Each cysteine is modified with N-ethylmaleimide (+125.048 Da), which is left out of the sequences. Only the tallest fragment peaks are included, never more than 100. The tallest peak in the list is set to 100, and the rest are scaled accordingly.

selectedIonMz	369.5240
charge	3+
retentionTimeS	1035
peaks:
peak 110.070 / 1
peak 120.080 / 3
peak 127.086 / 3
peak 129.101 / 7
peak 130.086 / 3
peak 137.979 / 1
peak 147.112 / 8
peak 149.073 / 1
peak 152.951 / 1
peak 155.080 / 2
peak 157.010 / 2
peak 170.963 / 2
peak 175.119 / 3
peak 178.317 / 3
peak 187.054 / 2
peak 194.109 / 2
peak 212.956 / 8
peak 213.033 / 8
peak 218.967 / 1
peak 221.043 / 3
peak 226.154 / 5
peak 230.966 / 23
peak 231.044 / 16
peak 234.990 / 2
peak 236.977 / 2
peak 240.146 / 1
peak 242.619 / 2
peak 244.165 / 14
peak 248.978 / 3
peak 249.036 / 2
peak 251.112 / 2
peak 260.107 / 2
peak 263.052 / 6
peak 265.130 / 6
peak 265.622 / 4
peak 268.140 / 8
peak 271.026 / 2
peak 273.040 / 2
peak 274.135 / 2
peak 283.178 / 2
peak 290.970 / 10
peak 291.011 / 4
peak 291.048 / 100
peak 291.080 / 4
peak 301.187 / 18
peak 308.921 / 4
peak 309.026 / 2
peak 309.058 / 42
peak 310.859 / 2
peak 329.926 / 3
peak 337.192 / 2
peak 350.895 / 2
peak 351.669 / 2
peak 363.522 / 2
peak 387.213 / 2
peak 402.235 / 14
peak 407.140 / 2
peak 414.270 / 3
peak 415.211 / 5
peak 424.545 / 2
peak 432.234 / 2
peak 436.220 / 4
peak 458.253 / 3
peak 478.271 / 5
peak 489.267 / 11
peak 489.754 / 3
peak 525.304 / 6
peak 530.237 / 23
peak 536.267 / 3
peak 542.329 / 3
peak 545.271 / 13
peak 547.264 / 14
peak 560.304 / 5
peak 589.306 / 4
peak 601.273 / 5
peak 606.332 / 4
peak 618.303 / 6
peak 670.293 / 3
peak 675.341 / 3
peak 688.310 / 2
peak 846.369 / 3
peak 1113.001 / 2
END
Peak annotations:
imm. F	120.080
y1-H2O	129.101
y1-NH3	130.086
y1	147.112
y2-H2O	226.154
y2	244.165
b4-H2O^2	265.130
b4-NH3^2	265.622
b2-NH3	268.140
b4^2	274.135
y3-H2O	283.178
y3	301.187
prec-H2O^3	363.522
y4	402.235
b3-NH3	415.211
b3	432.234
y5	489.267
y9^2	489.754
b4-NH3	530.237
b4	547.264
y6	560.304
b5-NH3	601.273
b5	618.303
b6-NH3	688.310
b8-NH3	846.369
Top hit: QRFDASTGPK
Estimated confidence: confident, 99%
Modified residues: none
Calculated monoisotopic mass: 1105.5516 Da
Intensity explained: 33%
Cleavages seen: 8 of 9
Source protein: BY PROTMAP: gi|472582990|gb|EMS20652.1| nuclear polyadenylated RNA-binding protein Nab2 [Rhodosporidium toruloides NP11] gi|647396675|emb|CDR39114.1| RHTO0S04e01596g1_1 [Rhodosporidium toruloides] (FGENESH: predicted gene_9.295, A0A0K3CJE7)
Position in protein: 154-163

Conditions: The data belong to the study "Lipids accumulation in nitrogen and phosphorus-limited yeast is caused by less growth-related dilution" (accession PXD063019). Species listed for the study: Yarrowia lipolytica and Rhodotorula toruloides. Recorded for this sample: strain: IFO0880; material: cells; method: label-free data-dependent acquisition, Orbitrap Fusion Lumos. Proteins were digested with trypsin. Fragmented using HCD.